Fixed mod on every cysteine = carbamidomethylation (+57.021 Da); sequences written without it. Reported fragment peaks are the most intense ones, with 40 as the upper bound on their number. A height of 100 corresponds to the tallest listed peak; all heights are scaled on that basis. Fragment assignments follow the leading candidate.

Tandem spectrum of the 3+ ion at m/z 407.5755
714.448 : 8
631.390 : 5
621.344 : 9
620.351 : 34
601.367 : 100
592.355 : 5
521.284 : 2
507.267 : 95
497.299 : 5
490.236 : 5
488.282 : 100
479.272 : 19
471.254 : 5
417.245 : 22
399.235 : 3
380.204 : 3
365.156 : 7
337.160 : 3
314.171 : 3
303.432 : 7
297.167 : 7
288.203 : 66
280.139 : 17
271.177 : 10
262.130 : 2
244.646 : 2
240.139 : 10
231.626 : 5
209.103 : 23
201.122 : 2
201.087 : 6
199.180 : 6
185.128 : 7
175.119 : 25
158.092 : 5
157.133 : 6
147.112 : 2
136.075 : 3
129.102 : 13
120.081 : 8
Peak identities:
mz,ion
175.119,y1
288.203,y2
417.245,y3
488.282,y4
244.646,y4(2+)
601.367,y5
714.448,y6
209.103,b2
280.139,b3
507.267,b5
620.351,b6
158.092,y1-NH3
271.177,y2-NH3
399.235,y3-H2O
471.254,y4-NH3
262.130,b3-H2O
490.236,b5-NH3
479.272,a5
592.355,a6
157.133,internal IA-CO
185.128,internal IA
201.087,internal AE
314.171,internal IAE
337.160,internal HAQ
Likeliest peptide: AHAQVLIAEIR
Certainty: almost certain, 99%
Modifications: none
Calculated mass: 1219.7037 Da
Mass error: +0.8 ppm
Explained intensity: 86%
Bonds covered: 8 of 10
Neutral mass: 1219.705 Da
Order taken from the database: A1-H2, Q4-V5

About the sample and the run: Digested with trypsin. Precursors were fragmented using HCD.